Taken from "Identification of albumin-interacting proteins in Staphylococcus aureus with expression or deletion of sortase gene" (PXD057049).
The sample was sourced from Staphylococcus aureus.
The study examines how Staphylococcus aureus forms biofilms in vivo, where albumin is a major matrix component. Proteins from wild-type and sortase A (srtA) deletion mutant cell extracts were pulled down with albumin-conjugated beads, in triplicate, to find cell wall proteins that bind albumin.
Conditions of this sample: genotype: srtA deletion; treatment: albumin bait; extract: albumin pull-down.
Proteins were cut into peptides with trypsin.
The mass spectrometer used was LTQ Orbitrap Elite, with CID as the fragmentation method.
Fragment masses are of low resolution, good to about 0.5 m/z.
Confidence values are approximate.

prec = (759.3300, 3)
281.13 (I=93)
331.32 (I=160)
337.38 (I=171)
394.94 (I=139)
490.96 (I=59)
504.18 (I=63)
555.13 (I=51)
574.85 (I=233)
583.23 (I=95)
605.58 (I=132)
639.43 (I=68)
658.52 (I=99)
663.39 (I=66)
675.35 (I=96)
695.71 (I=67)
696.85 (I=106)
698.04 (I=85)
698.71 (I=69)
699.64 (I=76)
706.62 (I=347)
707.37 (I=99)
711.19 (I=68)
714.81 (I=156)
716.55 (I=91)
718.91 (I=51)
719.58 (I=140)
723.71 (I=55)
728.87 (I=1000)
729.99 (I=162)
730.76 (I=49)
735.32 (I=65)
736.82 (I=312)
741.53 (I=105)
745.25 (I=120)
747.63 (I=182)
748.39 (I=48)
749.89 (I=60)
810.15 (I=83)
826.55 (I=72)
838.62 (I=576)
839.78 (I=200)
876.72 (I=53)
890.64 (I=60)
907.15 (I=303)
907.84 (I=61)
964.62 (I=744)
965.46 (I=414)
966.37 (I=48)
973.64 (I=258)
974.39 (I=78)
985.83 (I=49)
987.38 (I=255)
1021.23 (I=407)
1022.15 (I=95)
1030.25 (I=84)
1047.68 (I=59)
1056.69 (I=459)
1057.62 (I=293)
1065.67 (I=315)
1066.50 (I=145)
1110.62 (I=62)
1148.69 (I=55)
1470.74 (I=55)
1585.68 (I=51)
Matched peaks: 331.32 y3 +LAK, 337.38 y6++ +RAD, 394.94 y7++ +D, 1148.69 y10 +C[+57.0215]AD[+14.0157], 574.85 y10++, 639.43 y11++ +E, 695.71 y12++ +L, 810.15 y14++ +DL, 838.62 y15++ +G, 907.15 y16++ +H, 987.38 y17++ +C[+57.0215], 658.52 y17+++, 973.64 b16++, 1030.25 b17++ +L, 1065.67 b18++ +A, 583.23 b4-H2O, 1585.68 b13-H2O, 964.62 b16-H2O++, 1021.23 b17-H2O++, 1056.69 b18-H2O++, 745.25 b12++ or a6
Candidate sequences:
- E[+14.0157]C[+57.0215]C[+57.0215]HGDLLEC[+57.0215]AD[+14.0157]DRADLAK (prob. 65%)
- E[+14.0157]C[+57.0215]C[+57.0215]HGDLLEC[+57.0215]ADD[+14.0157]RADLAK (prob. 10%)
- E[+14.0157]C[+57.0215]C[+57.0215]HGDLLE[+14.0157]C[+57.0215]ADDRADLAK (prob. 5%)
- other (prob. 20%)
The peaks do not settle the modification site.